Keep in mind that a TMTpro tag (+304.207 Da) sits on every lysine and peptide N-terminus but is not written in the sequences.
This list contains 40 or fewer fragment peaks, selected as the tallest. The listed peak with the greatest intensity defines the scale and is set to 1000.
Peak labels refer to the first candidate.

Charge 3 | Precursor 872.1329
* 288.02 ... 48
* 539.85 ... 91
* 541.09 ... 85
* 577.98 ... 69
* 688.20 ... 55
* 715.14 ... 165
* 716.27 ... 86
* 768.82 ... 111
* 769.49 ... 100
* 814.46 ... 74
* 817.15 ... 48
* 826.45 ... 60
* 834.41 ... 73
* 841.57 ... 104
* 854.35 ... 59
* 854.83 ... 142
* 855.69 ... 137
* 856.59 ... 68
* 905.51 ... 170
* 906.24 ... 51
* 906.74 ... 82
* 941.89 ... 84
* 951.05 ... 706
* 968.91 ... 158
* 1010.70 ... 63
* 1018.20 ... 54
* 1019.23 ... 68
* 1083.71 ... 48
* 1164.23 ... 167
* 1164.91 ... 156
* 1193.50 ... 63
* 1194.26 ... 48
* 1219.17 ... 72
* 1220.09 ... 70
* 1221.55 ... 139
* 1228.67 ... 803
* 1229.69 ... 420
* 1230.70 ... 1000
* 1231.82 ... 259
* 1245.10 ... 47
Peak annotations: 905.51 [y7], 1164.23 [b15²⁺], 715.14 [b4], 968.91 [b12²⁺], 768.82 [y10²⁺], 539.85 [b7²⁺], 716.27 [b4 M+1], 941.89 [y13-H2O²⁺ or y13-NH3²⁺], 1019.23 [y14²⁺], 1018.20 [b13²⁺], 1083.71 [y15²⁺], 288.02 [y2]
Best hit: GSEHPHEAQKPEVYELR
How sure: 99%
Modified residues: only the fixed ones | Molecular formula: C103[13C]14H182N28[15N]4O35 | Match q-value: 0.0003

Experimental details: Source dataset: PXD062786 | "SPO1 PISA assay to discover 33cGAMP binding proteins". Material from Bacillus phage SPO1 was analysed. The sample: material: phage-infected cell lysate; extract: soluble protein after heat treatment (PISA); multiplexed conditions: buffer control, 3′3′-cGAMP 200 µM, 3′3′-cGG 200 µM; heat gradient 48–58 °C. The peptides result from digestion with trypsin. The instrument in this experiment was Orbitrap Eclipse; ions were fragmented by CID. Expect fragment mass errors of up to 0.5 m/z.